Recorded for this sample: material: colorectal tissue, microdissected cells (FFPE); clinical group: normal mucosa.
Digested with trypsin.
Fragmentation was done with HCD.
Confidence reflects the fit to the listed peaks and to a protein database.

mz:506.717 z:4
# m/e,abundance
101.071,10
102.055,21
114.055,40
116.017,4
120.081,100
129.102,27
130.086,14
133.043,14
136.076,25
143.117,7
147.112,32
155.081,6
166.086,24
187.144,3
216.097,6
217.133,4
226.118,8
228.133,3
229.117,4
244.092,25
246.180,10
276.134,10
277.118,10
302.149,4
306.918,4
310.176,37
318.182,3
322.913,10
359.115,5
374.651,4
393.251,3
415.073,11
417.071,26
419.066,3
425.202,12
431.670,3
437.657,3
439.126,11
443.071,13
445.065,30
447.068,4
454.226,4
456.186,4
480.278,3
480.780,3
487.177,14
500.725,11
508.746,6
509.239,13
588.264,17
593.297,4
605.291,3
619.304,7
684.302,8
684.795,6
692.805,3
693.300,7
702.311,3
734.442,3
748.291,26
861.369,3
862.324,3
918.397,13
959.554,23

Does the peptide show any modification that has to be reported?
Yes, specifically carbamidomethylation on C13.

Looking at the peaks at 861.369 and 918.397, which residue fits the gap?
The residue mass of glycine (G) is 57.021, which matches the gap of 57.028.

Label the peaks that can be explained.
147.11 (y1), 310.18 (y2), 425.20 (y3), 588.26 (y4), 748.29 (y5), 374.65 (y5²⁺), 861.37 (y6), 918.40 (y7), 244.09 (b2), 359.12 (b3), 487.18 (b4), 862.32 (b8), 129.10 (y1-H2O), 130.09 (y1-NH3), 216.10 (a2), 155.08 (int. GP), 276.13 (int. QF), 302.15 (int. GPF), 318.18 (int. FGL), 439.13 (int. C[Carbamidomethyl]YD), 101.07 (Imm-Q), 102.06 (Imm-E), 120.08 (Imm-F), 133.04 (Imm-C(cam)), 136.08 (Imm-Y)

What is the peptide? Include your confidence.
NEDQFGNGPFGLC[Carbamidomethyl]YDYK
Certainty: 99%

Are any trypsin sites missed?
No.